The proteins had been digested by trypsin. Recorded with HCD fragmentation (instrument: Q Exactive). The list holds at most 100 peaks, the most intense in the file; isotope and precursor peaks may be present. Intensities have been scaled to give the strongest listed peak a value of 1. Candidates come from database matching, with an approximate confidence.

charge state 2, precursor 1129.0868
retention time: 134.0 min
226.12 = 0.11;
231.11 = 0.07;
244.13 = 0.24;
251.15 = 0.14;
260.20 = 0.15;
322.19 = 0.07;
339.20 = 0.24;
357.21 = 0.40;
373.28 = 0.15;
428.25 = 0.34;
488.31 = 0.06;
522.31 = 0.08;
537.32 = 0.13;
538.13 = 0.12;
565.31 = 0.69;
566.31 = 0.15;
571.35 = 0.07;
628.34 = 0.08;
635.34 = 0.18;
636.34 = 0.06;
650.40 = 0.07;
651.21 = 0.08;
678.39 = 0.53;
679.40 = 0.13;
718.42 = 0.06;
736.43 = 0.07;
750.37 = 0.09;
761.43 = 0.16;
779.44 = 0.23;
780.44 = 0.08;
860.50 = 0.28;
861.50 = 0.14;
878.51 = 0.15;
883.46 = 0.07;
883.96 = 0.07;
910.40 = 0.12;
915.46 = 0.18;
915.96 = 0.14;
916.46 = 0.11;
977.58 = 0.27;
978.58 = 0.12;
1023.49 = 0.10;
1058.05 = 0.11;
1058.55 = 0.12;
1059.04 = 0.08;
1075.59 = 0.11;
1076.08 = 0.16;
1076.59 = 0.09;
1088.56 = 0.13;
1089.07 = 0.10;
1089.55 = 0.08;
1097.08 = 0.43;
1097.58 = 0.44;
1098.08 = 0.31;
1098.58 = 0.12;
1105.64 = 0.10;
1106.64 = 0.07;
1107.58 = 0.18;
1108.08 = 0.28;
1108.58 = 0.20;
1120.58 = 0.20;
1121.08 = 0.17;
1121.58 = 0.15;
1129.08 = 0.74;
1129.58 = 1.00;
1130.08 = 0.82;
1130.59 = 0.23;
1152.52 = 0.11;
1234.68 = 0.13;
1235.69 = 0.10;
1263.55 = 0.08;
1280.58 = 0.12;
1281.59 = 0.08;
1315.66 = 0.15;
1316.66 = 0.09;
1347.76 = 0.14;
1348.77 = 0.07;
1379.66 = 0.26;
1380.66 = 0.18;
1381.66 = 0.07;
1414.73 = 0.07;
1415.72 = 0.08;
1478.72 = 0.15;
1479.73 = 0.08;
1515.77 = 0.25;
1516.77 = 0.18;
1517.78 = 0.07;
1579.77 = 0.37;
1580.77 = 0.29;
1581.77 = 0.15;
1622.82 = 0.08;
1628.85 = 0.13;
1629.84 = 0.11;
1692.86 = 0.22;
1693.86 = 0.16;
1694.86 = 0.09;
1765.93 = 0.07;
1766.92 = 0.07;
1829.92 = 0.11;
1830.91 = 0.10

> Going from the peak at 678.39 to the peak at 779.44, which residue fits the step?
They sit 101.05 apart, and that matches threonine (T) (residue mass 101.05).

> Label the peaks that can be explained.
b_2-H2O = 226.12 | b_2 = 244.13 | int. HL = 251.15 | y_2 = 260.20 | int. LAH = 322.19 | b_3-H2O = 339.20 | b_3 = 357.21 | y_3 = 373.28 | b_4 = 428.25 | y_4 = 488.31 | a_5 = 537.32 | int. C[+57.0215]DM[+15.9949]D = 538.13 | b_5 = 565.31 | b_5 13C = 566.31 | y_5-CH4SO = 571.35 | y_5 = 635.34 | y_5 13C = 636.34 | b_6 = 678.39 | b_6 13C = 679.40 | y_6 = 750.37 | b_7-H2O = 761.43 | b_7 = 779.44 | b_7 13C = 780.44 | b_8-H2O = 860.50 | b_8-H2O 13C = 861.50 | b_8 = 878.51 | y_15-CH4SO²⁺ = 883.46 | y_15-CH4SO²⁺ 13C = 883.96 | y_7 = 910.40 | y_15²⁺ = 915.46 | y_15²⁺ 13C = 915.96 | y_15²⁺ 13C2 = 916.46 | b_9 = 977.58 | b_9 13C = 978.58 | y_8 = 1023.49 | y_18²⁺ = 1058.05 | y_18²⁺ 13C = 1058.55 | y_18²⁺ 13C2 = 1059.04 | prec-CH4SO²⁺ = 1097.08 | prec-CH4SO²⁺ 13C = 1097.58 | prec-CH4SO²⁺ 13C2 = 1098.08 | prec-CH4SO²⁺ 13C3 = 1098.58 | b_10 = 1105.64 | b_10 13C = 1106.64 | prec-NH3²⁺ = 1120.58 | prec-NH3²⁺ 13C = 1121.08 | prec-NH3²⁺ 13C2 = 1121.58 | prec²⁺ = 1129.08 | prec²⁺ 13C = 1129.58 | prec²⁺ 13C2 = 1130.08 | prec²⁺ 13C3 = 1130.59 | y_9 = 1152.52 | b_11 = 1234.68 | b_11 13C = 1235.69 | y_10-NH3 = 1263.55 | y_10 = 1280.58 | y_10 13C = 1281.59 | y_11-CH4SO = 1315.66 | y_11-CH4SO 13C = 1316.66 | b_12 = 1347.76 | b_12 13C = 1348.77 | y_11 = 1379.66 | y_11 13C = 1380.66 | y_11 13C2 = 1381.66 | y_12-CH4SO = 1414.73 | y_12 = 1478.72 | y_12 13C = 1479.73 | y_13-CH4SO = 1515.77 | y_13-CH4SO 13C = 1516.77 | y_13-CH4SO 13C2 = 1517.78 | y_13 = 1579.77 | y_13 13C = 1580.77 | y_13 13C2 = 1581.77 | b_14 = 1622.82 | y_14-CH4SO = 1628.85 | y_14 = 1692.86 | y_14 13C = 1693.86 | y_14 13C2 = 1694.86 | y_15 = 1829.92

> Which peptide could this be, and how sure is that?
[+43.0058]-VTLAHLTVVQELC[+57.0215]DM[+15.9949]DLLK (confidence 90%)

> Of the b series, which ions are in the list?
b2, b3, b4, b5, b6, b7, b8, b9, b10, b11, b12 and b14.

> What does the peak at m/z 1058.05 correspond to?
Peak at m/z 1058.05, assigned y_18²⁺: the last 18 residues (TLAHLTVVQELCDMDLLK), charge 2+.

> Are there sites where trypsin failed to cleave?
Missed cleavages: none.

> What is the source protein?
Vitellogenin (NEMVEDRAFT_v1g205229, A7S177), residues 487 to 505.